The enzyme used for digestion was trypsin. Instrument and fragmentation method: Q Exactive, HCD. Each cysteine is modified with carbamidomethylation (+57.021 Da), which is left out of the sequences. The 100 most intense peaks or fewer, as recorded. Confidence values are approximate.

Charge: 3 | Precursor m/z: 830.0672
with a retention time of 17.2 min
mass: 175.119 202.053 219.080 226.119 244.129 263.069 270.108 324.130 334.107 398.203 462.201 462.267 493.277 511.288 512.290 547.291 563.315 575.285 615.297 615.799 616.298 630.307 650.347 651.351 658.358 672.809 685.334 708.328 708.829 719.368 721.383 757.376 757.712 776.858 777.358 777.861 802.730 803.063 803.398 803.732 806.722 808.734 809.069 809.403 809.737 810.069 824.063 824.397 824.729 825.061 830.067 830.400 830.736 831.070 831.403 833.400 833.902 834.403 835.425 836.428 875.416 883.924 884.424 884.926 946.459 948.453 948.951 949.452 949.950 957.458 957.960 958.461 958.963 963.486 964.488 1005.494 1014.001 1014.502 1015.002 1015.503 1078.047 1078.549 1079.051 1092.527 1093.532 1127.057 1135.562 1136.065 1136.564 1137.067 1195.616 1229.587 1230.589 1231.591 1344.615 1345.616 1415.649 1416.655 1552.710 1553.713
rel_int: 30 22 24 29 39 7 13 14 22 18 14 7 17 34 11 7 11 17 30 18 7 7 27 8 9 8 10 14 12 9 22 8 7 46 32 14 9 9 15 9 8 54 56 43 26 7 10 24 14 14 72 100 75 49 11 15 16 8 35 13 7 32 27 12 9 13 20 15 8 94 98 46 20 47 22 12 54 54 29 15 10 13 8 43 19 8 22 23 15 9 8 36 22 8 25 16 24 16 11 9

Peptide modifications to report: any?
Affirmative: oxidation on M2.

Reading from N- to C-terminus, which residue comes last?
Arginine [R].

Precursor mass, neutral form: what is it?
2487.180 Da, calculated as (m/z − 1.00728) × 3.

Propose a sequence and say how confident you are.
1. AM[Oxidation]DKIFTLHADHEQNASTSTVR, probability 99%

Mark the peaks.
precursor^3 iso1 (830.400); y17^2 iso1 (957.960); y17^2 (957.458); precursor^3 iso2 (830.736); precursor^3 (830.067); precursor-CH4SO^3 iso1 (809.069); y18^2 (1014.001); y18^2 iso1 (1014.502); precursor-CH4SO^3 (808.734); precursor^3 iso3 (831.070); y9 (963.486); y14^2 (776.858); y17^2 iso2 (958.461); y10 (1092.527); precursor-CH4SO^3 iso2 (809.403); int(DK) (244.129); y11 (1229.587); y8 (835.425); b5-CH4SO (511.288); y14^2 iso1 (777.358); y16^2 (883.924); y1 (175.119); y11^2 (615.297); y18^2 iso2 (1015.002); y6 (650.347); y16^2 iso1 (884.424); precursor-CH4SO^3 iso3 (809.737); y12 (1344.615); precursor-NH3^3 (824.397); y13 (1415.649); b2 (219.080); y20^2 iso1 (1136.065); b3 (334.107); y7 (721.383); y9 iso1 (964.488); y11 iso1 (1230.589); y20^2 (1135.562); y17-NH3^2 (948.951); y17^2 iso3 (958.963); y10 iso1 (1093.532); y11^2 iso1 (615.799); b4-CH4SO (398.203); b5 (575.285); y13 iso1 (1416.655); y12 iso1 (1345.616); y15^2 iso1 (833.902); y15^2 (833.400); y20^2 iso2 (1136.564); y18^2 iso3 (1015.503); y17-NH3^2 iso1 (949.452); precursor-NH3^3 iso2 (825.061); int(HAD) (324.130); y13^2 (708.328); b4 (462.201); y14^2 iso2 (777.861); precursor-NH3^3 iso1 (824.729); b3-CH4SO (270.108); y19^2 iso1 (1078.549); y8 iso1 (836.428); y17-H2O^2 (948.453); y16^2 iso2 (884.926); y13^2 iso1 (708.829); y18-NH3^2 (1005.494); y5 (563.315); y14 (1552.710); b5-CH4SO iso1 (512.290); precursor-H2O^3 (824.063); y19^2 (1078.047); b6-CH4SO (658.358); y9-NH3 (946.459); y14 iso1 (1553.713); y20^2 iso3 (1137.067); y11 iso2 (1231.591); y15^2 iso2 (834.403); y20-NH3^2 (1127.057); y20^3 (757.376); y12^2 (672.809); y19^2 iso2 (1079.051); y6 iso1 (651.351); y17-NH3^2 iso2 (949.950); b11-CH4SO (1195.616); a5 (547.291); b11^2 (630.307); int(M[Oxidation]D) (263.069); y4 (462.267); y11^2 iso2 (616.298); y20^3 iso1 (757.712)